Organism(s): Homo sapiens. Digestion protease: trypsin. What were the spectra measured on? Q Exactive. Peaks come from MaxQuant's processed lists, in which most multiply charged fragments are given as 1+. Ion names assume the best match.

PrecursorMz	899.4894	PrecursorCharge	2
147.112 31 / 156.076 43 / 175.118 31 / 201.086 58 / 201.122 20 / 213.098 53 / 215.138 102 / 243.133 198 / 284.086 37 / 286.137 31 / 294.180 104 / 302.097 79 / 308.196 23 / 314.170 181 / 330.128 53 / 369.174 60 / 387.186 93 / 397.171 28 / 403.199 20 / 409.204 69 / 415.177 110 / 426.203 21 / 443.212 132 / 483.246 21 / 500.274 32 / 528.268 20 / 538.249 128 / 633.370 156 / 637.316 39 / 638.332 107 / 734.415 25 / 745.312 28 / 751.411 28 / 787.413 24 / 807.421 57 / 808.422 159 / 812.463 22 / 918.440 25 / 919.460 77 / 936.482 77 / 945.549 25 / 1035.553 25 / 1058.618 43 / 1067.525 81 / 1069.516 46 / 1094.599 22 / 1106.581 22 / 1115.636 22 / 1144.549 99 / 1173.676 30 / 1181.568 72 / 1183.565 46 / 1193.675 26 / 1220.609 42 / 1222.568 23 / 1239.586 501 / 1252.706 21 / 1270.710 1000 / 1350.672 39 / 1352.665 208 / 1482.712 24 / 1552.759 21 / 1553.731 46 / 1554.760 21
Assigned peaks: 156.076 -> y1 | 213.098 -> y2 | 633.370 -> y6 | 734.415 -> y7 | 1270.710 -> y13 | 302.097 -> b3 | 415.177 -> b4 | 528.268 -> b5 | 1252.706 -> y13-18 | 284.086 -> b3-18 | 397.171 -> b4-18 | 387.186 -> a4 | 286.137 -> int(GDI) | 308.196 -> int(IPP)
Best match: EGDIIPPLTGATPPLIGH - 90%
Modified residues: none
Chemical formula: C82H132N20O25
Theoretical neutral mass: 1796.9672 Da
Cleavages seen: 7 of 17
Protein: TP53-binding protein 1 (TP53BP1, Q12888)
Residues: 911-928
Taxon: Homo sapiens
Observed mass: 1796.964 Da